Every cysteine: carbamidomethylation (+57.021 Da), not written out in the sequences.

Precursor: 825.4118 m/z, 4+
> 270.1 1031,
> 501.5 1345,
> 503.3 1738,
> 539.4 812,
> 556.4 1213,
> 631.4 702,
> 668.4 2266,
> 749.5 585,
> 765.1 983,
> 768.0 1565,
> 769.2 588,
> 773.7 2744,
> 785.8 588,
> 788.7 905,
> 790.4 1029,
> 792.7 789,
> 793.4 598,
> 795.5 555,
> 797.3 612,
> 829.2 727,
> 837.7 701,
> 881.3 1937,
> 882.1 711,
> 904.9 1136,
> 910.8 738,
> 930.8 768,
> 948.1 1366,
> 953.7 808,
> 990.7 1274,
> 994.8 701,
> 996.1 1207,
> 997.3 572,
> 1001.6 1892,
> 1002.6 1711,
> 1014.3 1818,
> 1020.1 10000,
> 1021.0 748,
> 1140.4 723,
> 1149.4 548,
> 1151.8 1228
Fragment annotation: y(5) (503.3) | y(6) +K (631.4) | y(10) (1001.6) | y(10)(2+) (501.5) | y(17)(2+) (837.7) | y(19)(2+) +VS (930.8) | y(23)(3+) (768.0) | y(27)(3+) (910.8) | y(29)(3+) +QQ (996.1) | b(22)(2+) (1149.4) | y(18)(2+) or b(17)-H2O(2+) (881.3)
Assignment: IQAQQQATKPSKEVSGPNETSSPGSEKPSGSR via the M+1 peak, likely, 80%; alternatively IQAQQQATKPSKEVSGPN(+0.98)ETSSPGSEKPSGSR, unlikely, 5%
The extra dalton could be deamidation or an isotope peak.
Protein match: SRC kinase signaling inhibitor 1 (Srcin1, Q9QWI6); Neutral mass: 3297.618 Da (M+1 peak)

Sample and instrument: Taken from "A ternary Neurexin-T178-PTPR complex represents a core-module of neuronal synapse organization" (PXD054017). The study covers Mus musculus and Rattus norvegicus. Recorded for this sample: material: brain membrane fraction; treatment: affinity purification with anti-NRX1A; method: Orbitrap Elite, CID top10. For digestion, trypsin was used. The experiment used CID for fragmentation. Fragment tolerance: 0.5 m/z.